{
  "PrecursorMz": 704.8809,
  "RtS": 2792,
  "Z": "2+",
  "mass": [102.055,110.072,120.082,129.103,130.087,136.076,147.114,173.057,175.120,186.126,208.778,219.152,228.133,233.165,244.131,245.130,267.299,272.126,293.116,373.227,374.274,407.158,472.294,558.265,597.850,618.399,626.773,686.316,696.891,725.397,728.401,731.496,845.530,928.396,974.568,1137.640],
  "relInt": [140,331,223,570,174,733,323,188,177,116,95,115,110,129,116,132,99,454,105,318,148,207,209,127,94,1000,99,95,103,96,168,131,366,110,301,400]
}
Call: DGVYENIPFKVK [almost certain, 99%]
Modifications: none; Calculated mass: 1407.7398 Da; Precursor mass error: +5.3 ppm; Matched intensity: 75%; Protein: Cytochrome c oxidase subunit 8, mitochondrial (COX8, P04039); Position in protein: 32-43; Organism: Saccharomyces cerevisiae
Fragment annotation:
147.114  y1
374.274  y3
618.399  y5
731.496  y6
845.530  y7
974.568  y8
1137.640  y9
173.057  b2
272.126  b3
129.103  y1-H2O
130.087  y1-NH3
244.131  a3
245.130  internal PF
293.116  internal YE
373.227  internal PFK
407.158  internal YEN
472.294  internal PFKV
102.055  immonium E
120.082  immonium F
136.076  immonium Y

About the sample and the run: The sample was taken from Saccharomyces cerevisiae. The sample: material: mitochondria; genotype: fmp40 deletion; method: Orbitrap Exploris 480, DDA positive mode. The protein sample was treated with trypsin for digestion. Fragmentation type: HCD.